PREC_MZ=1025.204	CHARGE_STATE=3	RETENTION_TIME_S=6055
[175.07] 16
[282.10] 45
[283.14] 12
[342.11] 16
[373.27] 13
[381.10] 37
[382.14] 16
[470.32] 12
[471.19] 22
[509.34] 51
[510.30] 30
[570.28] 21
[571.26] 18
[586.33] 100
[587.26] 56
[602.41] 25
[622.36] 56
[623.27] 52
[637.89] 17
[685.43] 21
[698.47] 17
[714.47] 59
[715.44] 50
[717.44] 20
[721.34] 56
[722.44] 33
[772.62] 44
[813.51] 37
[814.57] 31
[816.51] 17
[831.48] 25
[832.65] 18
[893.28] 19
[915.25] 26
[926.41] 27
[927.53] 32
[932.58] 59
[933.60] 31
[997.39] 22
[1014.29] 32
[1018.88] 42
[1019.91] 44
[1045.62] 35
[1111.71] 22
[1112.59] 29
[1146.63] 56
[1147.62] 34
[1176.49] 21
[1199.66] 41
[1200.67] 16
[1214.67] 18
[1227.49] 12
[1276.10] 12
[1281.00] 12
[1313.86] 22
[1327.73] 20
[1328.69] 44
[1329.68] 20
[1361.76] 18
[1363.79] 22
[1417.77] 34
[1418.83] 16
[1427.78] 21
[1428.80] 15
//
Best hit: SSLGPVGLDKM(+15.99)LVDDIGDVTITNDGATILK
P(correct): 90%
Lower-ranked matches: none
Chemical formula: C132H225N33O48S; Monoisotopic mass: 3072.5900 Da; Cleavages seen: 13 of 29; From protein: T-complex protein 1 subunit alpha (TCP1, P17987); Organism: Homo sapiens; Neutral mass: 3072.590 Da; Order not fixed by the main ion series: L3-L12, G17-D18, G25-T27, I28-K30
Fragment ions: 932.58 = y9; 1146.63 = y11; 772.62 = b15²⁺; 1045.62 = y10; 1417.77 = y14; 1147.62 = y11+i; 933.60 = y9+i; 915.25 = b18²⁺; 602.41 = y6; 831.48 = y8; 1313.86 = b13; 570.28 = a7; 717.44 = y7; 1214.67 = b12; 1418.83 = y14+i; 175.07 = b2; 373.27 = y3

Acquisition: Taxonomy: Homo sapiens. Recorded for this sample: strain: HEK293T; material: cells; extract: GFP-Trap immunoprecipitate, on-bead tryptic digest. Cleaved with trypsin. The spectra come from Orbitrap Fusion, and fragmentation was by HCD. Fragment m/z values are accurate only to about 0.5.